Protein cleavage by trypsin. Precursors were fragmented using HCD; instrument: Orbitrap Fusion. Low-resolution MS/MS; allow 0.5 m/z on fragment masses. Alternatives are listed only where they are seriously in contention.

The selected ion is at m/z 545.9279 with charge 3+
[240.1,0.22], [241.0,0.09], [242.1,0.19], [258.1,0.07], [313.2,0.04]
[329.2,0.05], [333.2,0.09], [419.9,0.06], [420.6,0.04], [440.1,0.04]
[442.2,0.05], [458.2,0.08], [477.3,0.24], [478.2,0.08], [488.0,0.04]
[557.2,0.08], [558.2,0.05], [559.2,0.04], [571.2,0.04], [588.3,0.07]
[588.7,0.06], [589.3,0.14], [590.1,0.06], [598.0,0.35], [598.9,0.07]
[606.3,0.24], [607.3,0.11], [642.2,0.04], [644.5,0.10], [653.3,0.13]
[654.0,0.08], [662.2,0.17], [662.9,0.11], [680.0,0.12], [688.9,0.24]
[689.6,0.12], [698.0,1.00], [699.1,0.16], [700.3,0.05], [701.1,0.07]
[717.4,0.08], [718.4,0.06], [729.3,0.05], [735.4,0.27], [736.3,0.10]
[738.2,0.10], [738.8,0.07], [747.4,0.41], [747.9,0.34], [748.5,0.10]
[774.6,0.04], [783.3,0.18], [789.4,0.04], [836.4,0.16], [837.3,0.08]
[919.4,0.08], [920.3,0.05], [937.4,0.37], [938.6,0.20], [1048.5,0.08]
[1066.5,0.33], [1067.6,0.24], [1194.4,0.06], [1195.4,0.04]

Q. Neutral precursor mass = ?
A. Take the m/z, subtract 1.00728, multiply what remains by 3, and you get 1634.762 Da.

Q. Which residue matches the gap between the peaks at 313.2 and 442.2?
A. Between the peaks lies a gap of 129.0, matching glutamate (E), for which the residue mass is 129.0.

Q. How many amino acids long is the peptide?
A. 16 residues in total.

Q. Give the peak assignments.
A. [(333.2, "y_3"), (477.3, "y_5"), (606.3, "y_6"), (735.4, "y_7"), (836.4, "y_8"), (937.4, "y_9"), (1066.5, "y_10"), (598.0, "y_11²⁺"), (662.2, "y_12²⁺"), (698.0, "y_13²⁺"), (747.4, "y_14²⁺"), (783.3, "y_15²⁺"), (242.1, "b_3"), (313.2, "b_4"), (442.2, "b_5"), (258.1, "y_2-H2O"), (588.3, "y_6-H2O"), (717.4, "y_7-H2O"), (919.4, "y_9-H2O"), (1048.5, "y_10-H2O"), (588.7, "y_11-H2O²⁺"), (653.3, "y_12-H2O²⁺"), (688.9, "y_13-H2O²⁺"), (478.2, "y_5 isotope"), (607.3, "y_6 isotope"), (736.3, "y_7 isotope"), (837.3, "y_8 isotope"), (920.3, "y_9-H2O isotope"), (938.6, "y_9 isotope"), (1067.6, "y_10 isotope")]

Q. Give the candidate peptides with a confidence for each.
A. AAVAEKETTEEGSGEK
Conf.: 99%

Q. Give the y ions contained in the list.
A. y3, y5, y6, y7, y8, y9, y10, y11, y12, y13, y14 and y15.

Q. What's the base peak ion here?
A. The ion at m/z 698.0 is y_13²⁺, corresponding to the last 13 residues (AEKETTEEGSGEK), charge 2+.

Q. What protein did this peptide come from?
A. Heat shock protein 90-5, chloroplastic (HSP90-5, Q9SIF2), residues 63 to 78; it is shared, with other genes numbering 2.